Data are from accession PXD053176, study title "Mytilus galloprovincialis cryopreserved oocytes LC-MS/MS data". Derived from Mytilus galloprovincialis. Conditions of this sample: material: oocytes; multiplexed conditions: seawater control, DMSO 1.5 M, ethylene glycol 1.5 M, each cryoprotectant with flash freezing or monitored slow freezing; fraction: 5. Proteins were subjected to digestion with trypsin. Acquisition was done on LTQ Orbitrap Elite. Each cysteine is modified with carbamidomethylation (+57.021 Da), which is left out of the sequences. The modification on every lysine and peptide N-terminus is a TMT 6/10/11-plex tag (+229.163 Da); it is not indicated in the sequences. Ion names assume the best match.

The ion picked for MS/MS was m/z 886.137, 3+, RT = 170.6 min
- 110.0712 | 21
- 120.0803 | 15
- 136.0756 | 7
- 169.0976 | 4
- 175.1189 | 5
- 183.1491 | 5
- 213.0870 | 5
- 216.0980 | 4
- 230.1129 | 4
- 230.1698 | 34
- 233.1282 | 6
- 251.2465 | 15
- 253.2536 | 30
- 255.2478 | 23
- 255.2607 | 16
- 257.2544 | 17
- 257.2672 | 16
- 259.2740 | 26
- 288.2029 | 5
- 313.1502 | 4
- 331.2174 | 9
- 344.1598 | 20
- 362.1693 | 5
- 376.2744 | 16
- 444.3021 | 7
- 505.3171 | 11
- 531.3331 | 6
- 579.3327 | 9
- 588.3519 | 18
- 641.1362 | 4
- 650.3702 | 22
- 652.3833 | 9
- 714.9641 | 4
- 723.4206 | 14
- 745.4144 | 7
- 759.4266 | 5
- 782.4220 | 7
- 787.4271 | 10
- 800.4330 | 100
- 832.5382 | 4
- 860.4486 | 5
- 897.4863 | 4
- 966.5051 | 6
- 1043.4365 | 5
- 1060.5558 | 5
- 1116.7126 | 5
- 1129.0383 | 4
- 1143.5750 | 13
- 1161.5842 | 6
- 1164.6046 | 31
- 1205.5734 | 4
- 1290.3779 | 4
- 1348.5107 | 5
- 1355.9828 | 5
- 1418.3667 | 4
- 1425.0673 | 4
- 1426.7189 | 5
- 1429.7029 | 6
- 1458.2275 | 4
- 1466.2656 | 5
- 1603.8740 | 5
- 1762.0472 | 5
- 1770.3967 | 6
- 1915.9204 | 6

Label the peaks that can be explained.
376.2744: y1 +K, 505.3171: y2 +E, 652.3833: y3 +F, 723.4206: y4 +A, 966.5051: y6 +NE, 1164.6046: y8 +PT, 331.2174: b1 +T, 444.3021: b2 +L, 531.3331: b3 +S, 588.3519: b4 +G, 800.4330: b6 +PD, 897.4863: b7 +P, 1060.5558: b8 +Y, 1161.5842: b9 +T, 782.4220: b6-H2O, 1143.5750: b9-H2O, 169.0976: internal AP, 213.0870: internal PD, 216.0980: internal TN, 313.1502: internal PTN, 344.1598: internal PYT-H2O, 362.1693: internal PYT, 120.0803: Imm-F, 136.0756: Imm-Y, 230.1698: whole tag

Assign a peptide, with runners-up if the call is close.
TLSGPDPYTLFAPTNEAFEK, 0.99